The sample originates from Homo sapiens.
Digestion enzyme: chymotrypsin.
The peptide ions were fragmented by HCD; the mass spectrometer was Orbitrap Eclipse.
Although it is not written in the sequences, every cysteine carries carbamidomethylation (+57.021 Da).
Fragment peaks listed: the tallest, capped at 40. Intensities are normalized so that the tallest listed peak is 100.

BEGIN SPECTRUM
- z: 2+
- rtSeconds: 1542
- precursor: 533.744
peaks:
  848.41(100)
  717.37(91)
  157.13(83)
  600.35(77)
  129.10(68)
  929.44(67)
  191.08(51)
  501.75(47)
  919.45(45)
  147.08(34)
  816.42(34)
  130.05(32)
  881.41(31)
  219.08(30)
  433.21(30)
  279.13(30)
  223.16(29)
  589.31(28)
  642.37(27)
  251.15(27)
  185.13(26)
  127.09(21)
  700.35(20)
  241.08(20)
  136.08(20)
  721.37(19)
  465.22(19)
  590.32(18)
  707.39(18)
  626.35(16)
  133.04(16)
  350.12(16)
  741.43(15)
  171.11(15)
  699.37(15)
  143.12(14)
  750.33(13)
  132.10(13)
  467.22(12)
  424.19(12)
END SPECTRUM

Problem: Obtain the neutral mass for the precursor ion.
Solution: From (m/z − 1.00728) × 2 we get 1065.473 Da.

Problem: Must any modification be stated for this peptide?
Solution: Reportable modification: yes; oxidation on M1.

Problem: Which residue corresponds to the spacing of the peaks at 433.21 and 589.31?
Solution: Spacing 156.10 -> arginine (R), residue mass 156.10.

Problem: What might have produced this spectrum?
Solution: {"M[+15.9949]AMQRPGPY": "almost certain"}

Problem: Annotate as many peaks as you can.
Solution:
- imm(Y), 136.08
- a2, 191.08
- b2, 219.08
- y2, 279.13
- b3, 350.12
- y4, 433.21
- precursor-CH4SO++, 501.75
- y5, 589.31
- y6-NH3, 700.35
- y6, 717.37
- y7, 848.41
- y8, 919.45

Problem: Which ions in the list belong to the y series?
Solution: y2, y4, y5, y6, y7 and y8.